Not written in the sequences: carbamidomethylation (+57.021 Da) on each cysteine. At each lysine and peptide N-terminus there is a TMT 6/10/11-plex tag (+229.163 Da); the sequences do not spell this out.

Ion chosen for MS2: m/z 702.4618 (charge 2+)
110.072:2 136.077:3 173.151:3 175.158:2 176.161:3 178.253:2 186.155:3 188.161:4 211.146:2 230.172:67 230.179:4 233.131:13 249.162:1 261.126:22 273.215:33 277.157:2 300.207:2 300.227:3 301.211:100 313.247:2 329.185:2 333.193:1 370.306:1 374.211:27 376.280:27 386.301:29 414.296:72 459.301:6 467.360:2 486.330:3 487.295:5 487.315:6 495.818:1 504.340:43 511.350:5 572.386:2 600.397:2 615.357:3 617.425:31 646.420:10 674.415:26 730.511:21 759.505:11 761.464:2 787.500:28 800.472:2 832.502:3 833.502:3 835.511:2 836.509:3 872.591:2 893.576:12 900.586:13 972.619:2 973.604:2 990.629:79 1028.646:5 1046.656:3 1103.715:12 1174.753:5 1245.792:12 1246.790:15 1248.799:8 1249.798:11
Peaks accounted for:
301.211: b_1+
990.629: y_6+
414.296: b_2+
230.172: cleaved tag
504.340: y_2+
273.215: a_1+
617.425: y_3+
386.301: a_2+
787.500: b_5+
374.211: internal LPY
376.280: y_1+
674.415: b_4+
261.126: internal PY
730.511: y_4+
233.131: internal PY-CO
900.586: b_6+
1103.715: y_7+
893.576: y_5+
759.505: a_5+
646.420: a_4+
487.315: y_2-NH3+
1028.646: b_7+
511.350: b_3+
487.295: internal LPYL
615.357: internal PYLIQ
486.330: y_2-H2O+
136.077: imm. Y
211.146: internal LP
973.604: y_6-NH3+
600.397: y_3-NH3+
872.591: a_6+
277.157: internal YL
495.818: y_6++
249.162: internal YL-CO
Candidates, best first:
1) ALPYLIQK	99%
PTMs: only the fixed ones; Molecular formula: C62[13C]8H116N12[15N]2O15; Calculated mass: 1402.8954 Da; Precursor mass error: +9.7 ppm; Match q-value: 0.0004; Protein match: pyridoxal kinase (Dhaf_2653, B8FW67); Residues: 272-279; Neutral mass: 1402.909 Da; Stretches of unproven order: none

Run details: The sample is from Desulfitobacterium hafniense DCB-2. Conditions of this sample: strain: DCB-2; material: cells; extract: OFF-Gel peptide fraction; fraction: 12. The proteins were cleaved with trypsin. The fragmentation method was HCD, and the measurements were made on Orbitrap Fusion Lumos.